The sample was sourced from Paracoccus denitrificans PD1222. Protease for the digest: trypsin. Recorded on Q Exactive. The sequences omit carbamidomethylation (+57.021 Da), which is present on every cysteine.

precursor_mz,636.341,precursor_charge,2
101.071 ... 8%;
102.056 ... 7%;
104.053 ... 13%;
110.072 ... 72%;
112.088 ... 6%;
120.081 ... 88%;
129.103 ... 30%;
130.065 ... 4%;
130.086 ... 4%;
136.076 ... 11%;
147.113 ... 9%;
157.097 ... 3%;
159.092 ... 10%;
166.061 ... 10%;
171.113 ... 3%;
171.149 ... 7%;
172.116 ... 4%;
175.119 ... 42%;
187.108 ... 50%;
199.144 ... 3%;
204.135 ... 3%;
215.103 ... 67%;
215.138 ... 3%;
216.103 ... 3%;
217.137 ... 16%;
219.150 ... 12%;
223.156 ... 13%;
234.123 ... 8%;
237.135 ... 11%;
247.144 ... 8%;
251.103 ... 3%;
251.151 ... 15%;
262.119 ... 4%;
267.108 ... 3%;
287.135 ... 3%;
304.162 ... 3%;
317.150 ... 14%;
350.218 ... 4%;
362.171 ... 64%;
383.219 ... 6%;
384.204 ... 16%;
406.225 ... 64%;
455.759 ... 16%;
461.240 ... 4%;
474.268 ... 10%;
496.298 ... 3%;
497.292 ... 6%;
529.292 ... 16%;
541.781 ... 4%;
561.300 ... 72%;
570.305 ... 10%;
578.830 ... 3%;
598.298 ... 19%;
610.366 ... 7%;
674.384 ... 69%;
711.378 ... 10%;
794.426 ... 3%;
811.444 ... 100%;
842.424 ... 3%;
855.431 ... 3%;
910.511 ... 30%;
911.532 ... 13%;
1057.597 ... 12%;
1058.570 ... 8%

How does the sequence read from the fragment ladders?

The neutral mass calculated from the precursor m/z 636.341 and charge 2+ is 1270.667 Da.

y ions, from the C-terminus, starting at water plus a proton (19.018):
y1 175.119: +156.101 = R
y2 304.162: +129.043 = E
y4 474.268: +170.106 = perhaps A + V, or G + L/I (order unknown)
y5 561.300: +87.032 = S
y6 674.384: +113.084 = L/I
y7 811.444: +137.060 = H
y8 910.511: +99.067 = V
The gap from the last y ion to the whole peptide (MH+) is 361.16, which corresponds to a gap, left open

Starting from a proton (1.007), the b series reads from the N-terminus:
b2 215.103: +214.096 = perhaps D + V (order unknown)
b3 362.171: +147.068 = F
b4 461.240: +99.069 = V
b5 598.298: +137.058 = H
b6 711.378: +113.080 = L/I

Together the steps give [214.096 Da]FVHLS[170.106 Da]ER, with each open stretch written as its mass. Any L could be I.

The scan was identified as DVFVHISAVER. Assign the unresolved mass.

DV weighs 214.095, for the gap of 214.096.
AV weighs 170.106, for the gap of 170.106.
Total: 1270.667 Da calculated, 1270.667 Da from the precursor.

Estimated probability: 0.99
Fragment ions: [(811.444, "y7"), (120.081, "imm(F)"), (110.072, "imm(H)"), (561.300, "y5"), (674.384, "y6"), (215.103, "b2"), (362.171, "b3"), (406.225, "y7^2+"), (187.108, "a2"), (175.119, "y1"), (910.511, "y8"), (598.298, "b5"), (529.292, "y9^2+"), (455.759, "y8^2+"), (384.204, "int FVH"), (251.151, "int HI"), (223.156, "int HI-CO"), (219.150, "int VF-CO"), (237.135, "int VH"), (474.268, "y4"), (711.378, "b6"), (570.305, "a5"), (247.144, "int VF"), (102.056, "imm(E)"), (112.088, "imm(R-NH3)"), (350.218, "int VHI"), (461.240, "b4"), (304.162, "y2"), (171.113, "int AV"), (287.135, "y2-NH3"), (578.830, "y10^2+")]